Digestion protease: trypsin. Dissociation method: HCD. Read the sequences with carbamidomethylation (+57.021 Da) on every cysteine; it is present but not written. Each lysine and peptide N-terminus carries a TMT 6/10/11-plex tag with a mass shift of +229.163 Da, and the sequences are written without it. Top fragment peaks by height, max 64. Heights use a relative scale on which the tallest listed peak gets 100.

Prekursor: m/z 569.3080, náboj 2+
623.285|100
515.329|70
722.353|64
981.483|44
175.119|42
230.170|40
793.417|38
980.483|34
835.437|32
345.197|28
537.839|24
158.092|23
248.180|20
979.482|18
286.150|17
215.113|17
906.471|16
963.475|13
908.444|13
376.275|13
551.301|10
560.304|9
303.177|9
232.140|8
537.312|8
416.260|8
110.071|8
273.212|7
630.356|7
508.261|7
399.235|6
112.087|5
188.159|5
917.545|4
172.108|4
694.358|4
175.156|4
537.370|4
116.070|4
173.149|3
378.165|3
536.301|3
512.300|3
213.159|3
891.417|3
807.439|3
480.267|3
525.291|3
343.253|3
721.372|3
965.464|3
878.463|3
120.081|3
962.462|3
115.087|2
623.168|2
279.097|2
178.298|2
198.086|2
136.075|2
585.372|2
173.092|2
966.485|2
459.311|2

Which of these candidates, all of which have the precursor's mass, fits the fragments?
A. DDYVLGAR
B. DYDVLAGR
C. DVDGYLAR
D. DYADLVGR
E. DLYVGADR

Answer: B

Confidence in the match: secure, 99%
Assigned peaks:
112.087 → immonium R-NH3
136.075 → immonium Y
158.092 → y1-NH3
175.119 → y1
213.159 → int VL
215.113 → y2-NH3
230.170 → tag ion
232.140 → y2
279.097 → int YD
286.150 → y3-NH3
303.177 → y3
345.197 → b1
378.165 → int YDV
399.235 → y4-NH3
416.260 → y4
480.267 → a2
508.261 → b2
515.329 → y5
560.304 → p-H2O 2+
623.285 → b3
630.356 → y6
694.358 → a4
722.353 → b4
793.417 → y7
807.439 → a5
835.437 → b5
906.471 → b6